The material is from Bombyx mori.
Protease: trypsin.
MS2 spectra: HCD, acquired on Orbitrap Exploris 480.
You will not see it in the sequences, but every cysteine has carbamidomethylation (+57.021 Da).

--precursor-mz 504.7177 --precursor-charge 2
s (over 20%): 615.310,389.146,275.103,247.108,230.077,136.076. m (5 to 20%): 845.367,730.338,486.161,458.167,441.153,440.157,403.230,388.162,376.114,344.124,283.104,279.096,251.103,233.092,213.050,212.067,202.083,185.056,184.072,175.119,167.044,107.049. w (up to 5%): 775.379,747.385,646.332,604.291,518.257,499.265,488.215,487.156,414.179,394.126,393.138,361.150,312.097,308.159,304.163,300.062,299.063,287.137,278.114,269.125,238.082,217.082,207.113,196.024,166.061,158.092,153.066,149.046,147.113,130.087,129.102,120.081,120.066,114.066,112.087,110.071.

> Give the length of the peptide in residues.
Its length is 8 residues.

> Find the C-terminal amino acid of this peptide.
It is arginine (R).

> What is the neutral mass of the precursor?
From (m/z − 1.00728) × 2 we get 1007.421 Da.

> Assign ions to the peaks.
112.087 is imm R-17 | 136.076 is imm Y | 158.092 is y1-17 | 175.119 is y1 | 251.103 is a2 | 279.096 is b2 | 287.137 is y2-17 | 304.163 is y2 | 308.159 is y5(2+) | 376.114 is b3-18 | 394.126 is b3 | 403.230 is y3 | 414.179 is y7-18(2+) | 518.257 is y4 | 615.310 is y5 | 730.338 is y6 | 845.367 is y7

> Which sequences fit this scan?
YDDPDVER
Est. probability: 99%

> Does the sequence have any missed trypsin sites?
None.